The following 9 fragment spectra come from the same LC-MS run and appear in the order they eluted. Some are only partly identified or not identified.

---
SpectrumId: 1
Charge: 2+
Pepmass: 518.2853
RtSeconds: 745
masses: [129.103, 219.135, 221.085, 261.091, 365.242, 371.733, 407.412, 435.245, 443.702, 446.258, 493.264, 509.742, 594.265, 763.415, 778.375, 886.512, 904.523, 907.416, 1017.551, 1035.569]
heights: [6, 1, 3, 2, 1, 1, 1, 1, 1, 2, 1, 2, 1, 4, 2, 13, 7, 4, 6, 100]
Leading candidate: none found

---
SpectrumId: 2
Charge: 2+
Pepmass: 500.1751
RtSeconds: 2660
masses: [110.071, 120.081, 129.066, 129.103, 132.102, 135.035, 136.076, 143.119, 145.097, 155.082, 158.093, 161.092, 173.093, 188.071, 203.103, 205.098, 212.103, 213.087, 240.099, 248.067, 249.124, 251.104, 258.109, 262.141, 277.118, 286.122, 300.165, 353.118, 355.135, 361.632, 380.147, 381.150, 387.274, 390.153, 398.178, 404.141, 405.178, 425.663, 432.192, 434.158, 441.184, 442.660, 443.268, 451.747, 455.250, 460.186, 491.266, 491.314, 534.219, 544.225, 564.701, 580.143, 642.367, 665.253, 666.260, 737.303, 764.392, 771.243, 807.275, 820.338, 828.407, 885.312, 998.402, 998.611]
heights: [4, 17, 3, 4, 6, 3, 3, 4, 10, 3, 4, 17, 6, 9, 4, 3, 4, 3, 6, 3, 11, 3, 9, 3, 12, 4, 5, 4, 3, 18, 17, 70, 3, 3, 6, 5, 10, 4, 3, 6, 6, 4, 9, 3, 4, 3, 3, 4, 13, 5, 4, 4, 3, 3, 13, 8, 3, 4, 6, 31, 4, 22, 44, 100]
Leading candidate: no confident match

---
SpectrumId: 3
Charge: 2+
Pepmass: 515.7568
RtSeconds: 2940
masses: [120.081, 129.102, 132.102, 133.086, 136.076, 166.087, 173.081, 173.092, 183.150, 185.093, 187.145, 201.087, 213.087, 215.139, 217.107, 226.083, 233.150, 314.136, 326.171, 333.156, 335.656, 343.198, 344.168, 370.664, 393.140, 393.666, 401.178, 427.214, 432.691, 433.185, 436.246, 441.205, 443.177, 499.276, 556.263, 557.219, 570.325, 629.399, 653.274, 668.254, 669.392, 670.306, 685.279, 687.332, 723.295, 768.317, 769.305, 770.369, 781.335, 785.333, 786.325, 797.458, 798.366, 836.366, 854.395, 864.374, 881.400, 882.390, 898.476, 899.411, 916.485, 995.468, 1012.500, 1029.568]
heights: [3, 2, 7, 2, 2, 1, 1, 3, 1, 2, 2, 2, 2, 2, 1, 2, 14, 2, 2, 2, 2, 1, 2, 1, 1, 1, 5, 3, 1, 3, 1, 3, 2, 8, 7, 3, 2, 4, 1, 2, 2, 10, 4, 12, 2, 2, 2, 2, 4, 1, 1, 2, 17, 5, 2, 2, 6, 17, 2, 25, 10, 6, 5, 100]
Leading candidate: IPDTENQTL [95%]
Modifications: none | Bond coverage: 6 of 8 | Order not fixed by the main ion series: I1-D3
Identified fragments: 132.102 y1, 183.150 a2, 215.139 y2-H2O, 233.150 y2, 314.136 internal PDT, 326.171 b3, 343.198 y3-H2O, 427.214 b4, 443.177 internal PDTE, 556.263 b5, 557.219 internal PDTEN, 653.274 b6-NH3, 670.306 b6, 685.279 internal PDTENQ, 687.332 y6-H2O, 770.369 a7, 781.335 b7-NH3, 798.366 b7, 881.400 b8-H2O, 882.390 b8-NH3, 899.411 b8

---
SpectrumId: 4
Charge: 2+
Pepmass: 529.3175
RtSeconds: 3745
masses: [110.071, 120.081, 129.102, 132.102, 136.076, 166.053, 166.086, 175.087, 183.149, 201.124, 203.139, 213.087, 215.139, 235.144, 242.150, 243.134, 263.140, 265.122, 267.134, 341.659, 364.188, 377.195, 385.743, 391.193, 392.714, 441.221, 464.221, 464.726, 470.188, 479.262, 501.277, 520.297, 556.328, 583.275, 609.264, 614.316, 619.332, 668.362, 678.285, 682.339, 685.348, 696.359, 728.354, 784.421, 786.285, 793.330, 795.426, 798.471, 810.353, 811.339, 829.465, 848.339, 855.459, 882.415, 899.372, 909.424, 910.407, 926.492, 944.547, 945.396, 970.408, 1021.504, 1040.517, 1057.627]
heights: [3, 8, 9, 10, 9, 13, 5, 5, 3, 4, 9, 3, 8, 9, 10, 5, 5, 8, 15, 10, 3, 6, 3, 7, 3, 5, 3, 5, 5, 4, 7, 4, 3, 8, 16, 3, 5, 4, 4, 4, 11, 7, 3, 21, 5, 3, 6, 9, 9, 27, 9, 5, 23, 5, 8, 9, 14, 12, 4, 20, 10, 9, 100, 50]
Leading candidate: unidentified

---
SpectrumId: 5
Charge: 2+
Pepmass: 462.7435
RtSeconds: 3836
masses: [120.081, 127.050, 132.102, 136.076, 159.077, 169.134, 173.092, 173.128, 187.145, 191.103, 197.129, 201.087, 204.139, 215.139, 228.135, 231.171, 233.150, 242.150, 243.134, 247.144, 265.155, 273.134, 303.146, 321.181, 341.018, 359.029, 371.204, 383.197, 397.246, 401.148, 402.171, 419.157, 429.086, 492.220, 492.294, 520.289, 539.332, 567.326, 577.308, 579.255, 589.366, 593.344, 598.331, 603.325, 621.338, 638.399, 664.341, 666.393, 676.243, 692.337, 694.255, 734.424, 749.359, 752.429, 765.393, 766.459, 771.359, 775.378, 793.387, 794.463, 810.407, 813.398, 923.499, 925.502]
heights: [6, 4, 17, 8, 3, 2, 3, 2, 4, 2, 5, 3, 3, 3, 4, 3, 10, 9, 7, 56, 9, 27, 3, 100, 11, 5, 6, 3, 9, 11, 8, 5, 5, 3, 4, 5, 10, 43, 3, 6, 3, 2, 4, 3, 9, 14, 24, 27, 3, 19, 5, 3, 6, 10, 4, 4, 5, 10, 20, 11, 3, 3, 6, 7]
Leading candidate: GDYRSLTL [95%]
Modifications: none | Bond coverage: 6 of 7 | Order not fixed by the main ion series: G1-D2
Identified fragments: 132.102 y1, 136.076 imm. Y, 215.139 y2-H2O, 233.150 y2, 492.220 b4, 579.255 b5, 589.366 y5, 664.341 a6, 692.337 b6, 734.424 y6-H2O, 752.429 y6, 765.393 a7, 775.378 b7-H2O, 793.387 b7

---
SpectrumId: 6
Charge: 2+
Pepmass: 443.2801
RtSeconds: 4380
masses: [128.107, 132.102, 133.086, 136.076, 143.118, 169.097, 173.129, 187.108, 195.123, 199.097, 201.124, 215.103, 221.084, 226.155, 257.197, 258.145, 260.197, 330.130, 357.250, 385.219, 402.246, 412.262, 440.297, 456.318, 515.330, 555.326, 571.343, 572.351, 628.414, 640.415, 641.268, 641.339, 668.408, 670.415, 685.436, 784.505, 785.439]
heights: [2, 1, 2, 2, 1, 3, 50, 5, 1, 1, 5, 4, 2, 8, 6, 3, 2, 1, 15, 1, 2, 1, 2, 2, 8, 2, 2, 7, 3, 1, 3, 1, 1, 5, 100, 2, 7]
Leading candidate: TVGLIRNL [98%]
Modifications: none | Bond coverage: 7 of 7 | Order not fixed by the main ion series: none
Identified fragments: 132.102 y1, 173.129 a2, 201.124 b2, 258.145 b3, 385.219 y3-NH3, 402.246 y3, 440.297 internal GLIR, 515.330 y4, 628.414 y5, 640.415 b6, 668.408 y6-NH3, 685.436 y6, 784.505 y7
Likely interfering peptide: VDVDVPKL [z=2] - 215.103 b2, 260.197 y2, 357.250 y3, 456.318 y4, 571.343 y5, 670.415 y6, 785.439 y7

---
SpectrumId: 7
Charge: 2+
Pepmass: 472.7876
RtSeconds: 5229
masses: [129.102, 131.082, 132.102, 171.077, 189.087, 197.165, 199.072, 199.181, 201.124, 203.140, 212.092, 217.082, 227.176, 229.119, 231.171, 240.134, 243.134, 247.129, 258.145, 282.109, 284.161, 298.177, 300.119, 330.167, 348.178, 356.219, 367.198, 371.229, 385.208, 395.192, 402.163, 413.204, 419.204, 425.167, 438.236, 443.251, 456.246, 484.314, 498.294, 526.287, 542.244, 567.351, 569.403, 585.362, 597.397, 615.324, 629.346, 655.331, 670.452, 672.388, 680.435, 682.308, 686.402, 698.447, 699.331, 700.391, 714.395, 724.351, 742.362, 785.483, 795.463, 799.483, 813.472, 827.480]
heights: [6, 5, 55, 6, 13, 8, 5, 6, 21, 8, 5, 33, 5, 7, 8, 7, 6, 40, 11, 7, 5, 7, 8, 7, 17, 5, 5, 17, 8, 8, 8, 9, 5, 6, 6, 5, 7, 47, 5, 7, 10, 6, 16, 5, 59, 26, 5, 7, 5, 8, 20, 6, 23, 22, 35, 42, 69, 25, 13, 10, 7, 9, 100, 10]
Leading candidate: KELLITDL [95%]
Modifications: none | Bond coverage: 6 of 7 | Order not fixed by the main ion series: K1-E2
Identified fragments: 132.102 y1, 189.087 internal TD-CO, 199.072 internal TD-H2O, 199.181 internal LL-CO, 217.082 internal TD, 227.176 internal LL, 229.119 y2-H2O, 240.134 b2-H2O, 243.134 internal EL, 247.129 y2, 258.145 b2, 330.167 y3-H2O, 348.178 y3, 356.219 internal ELL, 371.229 b3, 443.251 y4-H2O, 484.314 b4, 569.403 a5, 597.397 b5, 670.452 a6, 680.435 b6-H2O, 698.447 b6, 785.483 a7, 795.463 b7-H2O, 813.472 b7
Likely interfering peptide: SPISAQDLL [z=2] - 298.177 b3, 385.208 b4, 456.246 b5, 699.331 b7

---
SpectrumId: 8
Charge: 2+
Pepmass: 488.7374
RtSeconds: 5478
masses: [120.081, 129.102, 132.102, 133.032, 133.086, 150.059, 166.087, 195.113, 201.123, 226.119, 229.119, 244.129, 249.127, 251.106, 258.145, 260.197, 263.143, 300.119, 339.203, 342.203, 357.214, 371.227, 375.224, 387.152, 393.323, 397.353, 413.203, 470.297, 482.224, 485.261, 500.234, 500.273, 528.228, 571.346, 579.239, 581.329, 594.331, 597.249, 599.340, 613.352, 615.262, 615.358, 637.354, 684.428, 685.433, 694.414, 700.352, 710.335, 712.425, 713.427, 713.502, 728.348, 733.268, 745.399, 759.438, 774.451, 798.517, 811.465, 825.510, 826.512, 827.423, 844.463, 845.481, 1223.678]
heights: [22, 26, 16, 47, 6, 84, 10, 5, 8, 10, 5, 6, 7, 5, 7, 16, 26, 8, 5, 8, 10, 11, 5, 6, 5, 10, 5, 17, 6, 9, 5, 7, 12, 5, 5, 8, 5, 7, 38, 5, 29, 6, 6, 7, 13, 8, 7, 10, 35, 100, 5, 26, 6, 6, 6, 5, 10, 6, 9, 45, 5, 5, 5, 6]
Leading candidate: SPSDLDLVM [90%]
Modifications: none | Bond coverage: 5 of 8 | Order not fixed by the main ion series: S1-D4
Identified fragments: 150.059 y1, 244.129 a3, 249.127 y2, 300.119 internal PSD, 342.203 internal LDL, 387.152 b4, 413.203 internal PSDL, 482.224 b5-H2O, 500.234 b5, 528.228 internal PSDLD, 597.249 b6-H2O, 615.262 b6, 700.352 a7, 710.335 b7-H2O, 728.348 b7, 827.423 b8

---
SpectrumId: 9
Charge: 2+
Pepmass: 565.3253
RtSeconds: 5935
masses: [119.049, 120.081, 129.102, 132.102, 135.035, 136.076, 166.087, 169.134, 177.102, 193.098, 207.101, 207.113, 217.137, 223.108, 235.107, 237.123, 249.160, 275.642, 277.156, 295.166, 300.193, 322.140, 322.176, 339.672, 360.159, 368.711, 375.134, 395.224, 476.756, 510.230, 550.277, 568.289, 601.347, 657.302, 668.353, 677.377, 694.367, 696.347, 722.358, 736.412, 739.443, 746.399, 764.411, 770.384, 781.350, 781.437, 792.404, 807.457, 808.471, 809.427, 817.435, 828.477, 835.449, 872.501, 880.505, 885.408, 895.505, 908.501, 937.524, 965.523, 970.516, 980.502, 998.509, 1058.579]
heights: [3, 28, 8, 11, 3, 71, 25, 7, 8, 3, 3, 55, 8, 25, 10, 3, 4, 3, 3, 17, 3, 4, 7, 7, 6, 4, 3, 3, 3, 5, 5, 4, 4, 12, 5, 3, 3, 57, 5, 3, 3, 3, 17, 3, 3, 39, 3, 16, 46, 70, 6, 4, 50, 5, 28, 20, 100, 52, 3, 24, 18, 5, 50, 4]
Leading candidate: no peptide assigned
Several fragments fit a peptide of similar m/z: RYFTQIVGF [z=2] - 166.087 y1, 223.108 y2, 322.176 y3, 568.289 b4, 696.347 b5, 809.427 b6, 908.501 b7, 965.523 b8

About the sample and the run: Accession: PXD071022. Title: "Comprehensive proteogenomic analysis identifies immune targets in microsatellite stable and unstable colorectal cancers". Species of origin: Homo sapiens. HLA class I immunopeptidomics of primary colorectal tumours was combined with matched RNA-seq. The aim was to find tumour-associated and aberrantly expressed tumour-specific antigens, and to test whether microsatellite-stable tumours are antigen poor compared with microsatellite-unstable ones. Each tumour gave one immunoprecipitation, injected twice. Sample conditions: material: primary tumor tissue (large intestine); clinical group: colorectal adenocarcinoma; extract: HLA class I peptides (W6/32 immunoprecipitation). Protease treatment was omitted before the peptides were measured. Spectra were acquired on Orbitrap Ascend.